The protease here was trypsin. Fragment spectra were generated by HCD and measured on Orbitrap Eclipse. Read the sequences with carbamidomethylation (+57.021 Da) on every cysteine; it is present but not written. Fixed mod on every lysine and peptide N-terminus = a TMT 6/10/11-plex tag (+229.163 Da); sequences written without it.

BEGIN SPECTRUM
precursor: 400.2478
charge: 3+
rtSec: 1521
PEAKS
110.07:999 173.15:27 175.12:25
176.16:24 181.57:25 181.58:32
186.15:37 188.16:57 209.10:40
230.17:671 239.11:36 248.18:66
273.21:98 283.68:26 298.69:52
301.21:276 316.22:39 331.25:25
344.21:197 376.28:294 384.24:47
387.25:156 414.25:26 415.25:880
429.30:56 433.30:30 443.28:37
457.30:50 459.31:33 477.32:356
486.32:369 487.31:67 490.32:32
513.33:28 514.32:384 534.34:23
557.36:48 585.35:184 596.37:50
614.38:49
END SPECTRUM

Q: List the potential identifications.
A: ANVAHTK, probability 99%

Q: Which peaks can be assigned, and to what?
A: 110.07 = imm H, 209.10 = internal AH, 230.17 = whole tag, 239.11 = internal HT, 273.21 = a1, 298.69 = y3-H2O^2+, 301.21 = b1, 376.28 = y1, 387.25 = a2, 415.25 = b2, 459.31 = y2-H2O, 477.32 = y2, 486.32 = a3, 514.32 = b3, 557.36 = a4, 585.35 = b4, 596.37 = y3-H2O, 614.38 = y3

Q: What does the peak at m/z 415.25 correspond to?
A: The ion b2 accounts for m/z 415.25: the first 2 residues (AN), charge 1+.

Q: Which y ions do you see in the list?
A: y1, y2 and y3.